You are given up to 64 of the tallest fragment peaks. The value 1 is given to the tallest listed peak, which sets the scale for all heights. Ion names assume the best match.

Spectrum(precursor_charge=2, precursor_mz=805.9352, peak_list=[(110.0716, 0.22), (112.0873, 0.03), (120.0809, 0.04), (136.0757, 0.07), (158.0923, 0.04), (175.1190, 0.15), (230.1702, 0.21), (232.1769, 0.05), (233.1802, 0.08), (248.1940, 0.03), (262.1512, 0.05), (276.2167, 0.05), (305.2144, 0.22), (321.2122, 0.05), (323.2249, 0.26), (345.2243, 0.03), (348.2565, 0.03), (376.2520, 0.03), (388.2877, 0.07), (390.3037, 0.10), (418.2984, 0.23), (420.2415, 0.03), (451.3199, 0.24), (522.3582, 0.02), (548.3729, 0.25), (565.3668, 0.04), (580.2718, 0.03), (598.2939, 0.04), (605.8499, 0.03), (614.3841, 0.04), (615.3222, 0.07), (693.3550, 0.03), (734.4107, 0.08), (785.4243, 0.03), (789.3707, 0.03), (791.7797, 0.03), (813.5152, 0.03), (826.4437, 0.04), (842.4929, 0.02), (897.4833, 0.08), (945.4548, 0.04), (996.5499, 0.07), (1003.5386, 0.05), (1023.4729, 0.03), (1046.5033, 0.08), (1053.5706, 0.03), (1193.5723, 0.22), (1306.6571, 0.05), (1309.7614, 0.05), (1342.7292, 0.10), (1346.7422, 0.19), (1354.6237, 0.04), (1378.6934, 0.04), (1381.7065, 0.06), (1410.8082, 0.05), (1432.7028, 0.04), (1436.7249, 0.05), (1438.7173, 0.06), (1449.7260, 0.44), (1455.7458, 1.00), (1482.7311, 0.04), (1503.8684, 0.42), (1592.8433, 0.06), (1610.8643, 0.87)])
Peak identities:
imm R-17	112.0873
imm F	120.0809
y1-17	158.0923
y1	175.1190
cleaved tag	305.2144
a1	390.3037
b1	418.2984
b2	565.3668
y6-17	598.2939
y6	615.3222
y8	785.4243
b4	826.4437
b5	897.4833
y9	945.4548
b6	996.5499
y10	1046.5033
b7	1053.5706
y11	1193.5723
parent	1610.8643
Interpretation: (+304.21)-IFTC(+57.02)AVGPTANR 99%
Mods: a TMTpro tag on the N-terminus and carbamidomethylation on C4
Monoisotopic mass: 1609.8571 Da
Precursor mass error: -0.8 ppm
Share of listed intensity explained: 33%
Bonds covered: 8 of 11
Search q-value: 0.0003
Species: Python bivittatus
Observed mass: 1609.856 Da
Residues the ladder does not order: P8-N11

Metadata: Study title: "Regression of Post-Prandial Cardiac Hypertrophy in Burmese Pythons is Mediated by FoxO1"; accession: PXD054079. The analysed material came from Python bivittatus. Conditions of this sample: material: heart ventricle tissue; mixed: pooled feeding timepoints (TMT multiplex). Peptides were generated by digestion with trypsin. Source instrument: Q Exactive HF-X. Fragment m/z values are singly charged equivalents where a charge could be assigned, and as recorded otherwise.